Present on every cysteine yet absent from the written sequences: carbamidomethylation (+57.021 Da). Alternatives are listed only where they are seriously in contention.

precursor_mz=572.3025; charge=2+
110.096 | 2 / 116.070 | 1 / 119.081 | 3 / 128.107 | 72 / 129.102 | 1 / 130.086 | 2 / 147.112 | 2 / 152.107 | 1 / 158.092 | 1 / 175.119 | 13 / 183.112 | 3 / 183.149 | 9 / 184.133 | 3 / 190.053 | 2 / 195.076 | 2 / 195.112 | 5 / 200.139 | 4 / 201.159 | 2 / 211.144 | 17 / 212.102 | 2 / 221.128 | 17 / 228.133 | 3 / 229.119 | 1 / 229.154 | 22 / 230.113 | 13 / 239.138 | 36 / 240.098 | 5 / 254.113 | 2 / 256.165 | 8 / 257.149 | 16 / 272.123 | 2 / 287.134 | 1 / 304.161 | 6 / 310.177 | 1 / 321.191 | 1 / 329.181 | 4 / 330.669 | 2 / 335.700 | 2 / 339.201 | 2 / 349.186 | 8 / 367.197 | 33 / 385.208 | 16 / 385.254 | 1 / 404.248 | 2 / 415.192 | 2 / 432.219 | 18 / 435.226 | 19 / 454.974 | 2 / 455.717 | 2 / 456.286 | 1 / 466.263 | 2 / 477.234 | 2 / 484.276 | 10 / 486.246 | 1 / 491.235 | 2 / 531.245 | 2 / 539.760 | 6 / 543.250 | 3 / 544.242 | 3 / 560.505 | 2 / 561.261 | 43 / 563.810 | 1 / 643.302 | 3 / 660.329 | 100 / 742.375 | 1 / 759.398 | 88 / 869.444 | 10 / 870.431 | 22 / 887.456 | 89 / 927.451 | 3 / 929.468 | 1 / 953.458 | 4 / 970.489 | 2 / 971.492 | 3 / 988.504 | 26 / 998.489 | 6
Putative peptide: [Acetyl]-LTQVVEQER
Probability correct: 99%
PTMs: acetylation on the N-terminus | Elemental formula: C48H82N14O18 | Monoisotopic mass: 1142.5932 Da | From protein: Soluble scavenger receptor cysteine-rich domain-containing protein SSC5D (SSC5D, A1L4H1) | Position in protein: 1507-1515 | Organism: Homo sapiens | Measured neutral mass: 1142.590 Da
Fragment assignments:
- a1, 128.107
- y1-NH3, 158.092
- y1, 175.119
- internal QV-CO, 200.139
- internal TQ-H2O, 212.102
- internal QV, 228.133
- internal VE, 229.119
- a2, 229.154
- internal TQ, 230.113
- b2-H2O, 239.138
- b2, 257.149
- y2-NH3, 287.134
- y2, 304.161
- internal TQV, 329.181
- y5^2+, 330.669
- b3-H2O, 367.197
- b3, 385.208
- y3-NH3, 415.192
- y3, 432.219
- y7-H2O^2+, 435.226
- b4-H2O, 466.263
- b4, 484.276
- y8-NH3^2+, 486.246
- y4-H2O, 543.250
- y4, 561.261
- y5-NH3, 643.302
- y5, 660.329
- y6-NH3, 742.375
- y6, 759.398
- y7-H2O, 869.444
- y7-NH3, 870.431
- y7, 887.456
- y8-H2O, 970.489
- y8, 988.504

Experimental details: The sample was sourced from Homo sapiens. Enzyme used for proteolysis: trypsin. Fragmentation type: HCD.